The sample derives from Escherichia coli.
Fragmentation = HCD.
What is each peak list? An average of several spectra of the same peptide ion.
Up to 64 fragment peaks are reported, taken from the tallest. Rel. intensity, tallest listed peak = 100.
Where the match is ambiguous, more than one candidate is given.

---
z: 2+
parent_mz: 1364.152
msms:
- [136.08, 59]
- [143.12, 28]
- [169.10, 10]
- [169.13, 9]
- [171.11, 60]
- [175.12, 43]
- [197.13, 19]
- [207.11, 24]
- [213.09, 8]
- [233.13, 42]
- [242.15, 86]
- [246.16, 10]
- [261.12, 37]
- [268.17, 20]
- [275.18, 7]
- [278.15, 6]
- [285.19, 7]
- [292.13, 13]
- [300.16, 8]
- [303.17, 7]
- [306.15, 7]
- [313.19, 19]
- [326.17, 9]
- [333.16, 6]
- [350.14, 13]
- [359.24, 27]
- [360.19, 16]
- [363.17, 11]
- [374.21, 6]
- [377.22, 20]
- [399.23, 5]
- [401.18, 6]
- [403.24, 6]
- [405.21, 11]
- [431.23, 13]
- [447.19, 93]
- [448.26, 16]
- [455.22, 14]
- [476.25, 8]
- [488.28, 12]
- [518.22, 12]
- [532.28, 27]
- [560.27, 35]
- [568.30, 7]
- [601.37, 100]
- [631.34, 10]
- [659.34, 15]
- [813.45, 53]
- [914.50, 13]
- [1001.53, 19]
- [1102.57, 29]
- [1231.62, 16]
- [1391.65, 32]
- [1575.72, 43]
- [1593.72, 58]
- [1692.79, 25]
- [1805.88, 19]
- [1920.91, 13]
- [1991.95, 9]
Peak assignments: 601.37 is y5; 447.19 is internal-PYAD; 242.15 is b3; 171.11 is b2; 136.08 is immonium Y; 1593.72 is y13; 813.45 is y7; 1575.72 is y13-H2O; 175.12 is y1; 233.13 is internal-PY-CO; 261.12 is internal-PY; 560.27 is internal-PYADL; 1391.65 is y12; 1102.57 is y10; 143.12 is a2; 359.24 is y3; 1692.79 is y14; 377.22 is a4; 1001.53 is y9; 1805.88 is y15; 1231.62 is y11; 448.26 is a5; 659.34 is internal-PYADLV; 455.22 is internal-PDLE; 914.50 is y8; 350.14 is internal-YAD; 1920.91 is y16; 488.28 is y4; 405.21 is b4; 246.16 is y2; 169.10 is internal-AP; 326.17 is internal-PDL; 1991.95 is y17; 300.16 is internal-ADL; 476.25 is b5; 213.09 is internal-PD; 568.30 is internal-PDLEL; 306.15 is internal-AYA; 399.23 is internal-ADLV
Suggested sequence: GLAYAPYADLVW(+15.99)C(+57.02)ETSTPDLELAR (99%)
PTMs: oxidation on W12 and carbamidomethylation on C13
Formula: C122H183N29O40S
Calculated mass: 2726.2898 Da
Intensity explained: 82%